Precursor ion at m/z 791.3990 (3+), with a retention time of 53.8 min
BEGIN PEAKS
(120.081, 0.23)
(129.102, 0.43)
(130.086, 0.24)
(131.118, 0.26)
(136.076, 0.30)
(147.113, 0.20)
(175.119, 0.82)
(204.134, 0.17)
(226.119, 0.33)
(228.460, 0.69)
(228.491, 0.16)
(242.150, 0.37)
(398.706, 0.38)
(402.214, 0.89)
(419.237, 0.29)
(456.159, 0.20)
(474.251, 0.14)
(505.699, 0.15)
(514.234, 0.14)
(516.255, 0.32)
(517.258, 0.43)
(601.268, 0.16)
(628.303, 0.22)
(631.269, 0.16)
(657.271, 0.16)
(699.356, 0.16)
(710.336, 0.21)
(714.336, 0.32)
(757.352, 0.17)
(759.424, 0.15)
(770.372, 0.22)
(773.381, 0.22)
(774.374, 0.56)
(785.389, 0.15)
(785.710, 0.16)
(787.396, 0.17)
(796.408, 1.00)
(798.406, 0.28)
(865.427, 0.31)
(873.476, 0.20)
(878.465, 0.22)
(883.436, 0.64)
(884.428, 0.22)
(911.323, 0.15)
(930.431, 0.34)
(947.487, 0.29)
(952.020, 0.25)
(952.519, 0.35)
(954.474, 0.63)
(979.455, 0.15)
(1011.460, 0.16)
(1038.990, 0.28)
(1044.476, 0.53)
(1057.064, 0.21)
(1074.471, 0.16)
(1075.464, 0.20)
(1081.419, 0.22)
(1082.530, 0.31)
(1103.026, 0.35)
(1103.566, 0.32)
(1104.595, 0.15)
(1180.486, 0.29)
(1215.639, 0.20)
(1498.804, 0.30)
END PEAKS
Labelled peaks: 1044.476 b9, 129.102 y1-H2O, 930.431 b8, 130.086 y1-NH3, 873.476 y7, 147.113 y1, 1215.639 y10, 601.268 b5, 785.710 prec-NH3+++, 759.424 y6, 785.389 prec-H2O+++, 514.234 b4
Top candidate: NRENSLTDNLNDLNNELQKK
Confidence: 0.90
Runners-up: none close
Chemical formula: C96H162N32O38 | Calculated monoisotopic mass: 2371.1728 Da | Error: +1.0 ppm | Bond coverage: 8 of 19 | From protein: Centrosomal protein of 290 kDa (CEP290, O15078) | Residues: 1810-1829 | Taxon: Homo sapiens | Precursor neutral mass: 2371.175 Da | Stretches of unproven order: N1-N4, L6-D8, N11-L13, N15-K19

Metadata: The material is from Homo sapiens. Nuclear extracts (5 mg) immunoprecipitated with mNeonGreen-Trap magnetic agarose beads, on-bead trypsin/LysC digestion, C18 StageTip desalting; label-free nanoLC-MS/MS on Orbitrap Exploris 480. Recorded for this sample: strain: HEK-293T; material: nuclear extract; extract: mNeonGreen-Trap immunoprecipitation. The protein sample was treated with trypsin for digestion. Instrument: Orbitrap Exploris 480 (fragmentation by HCD).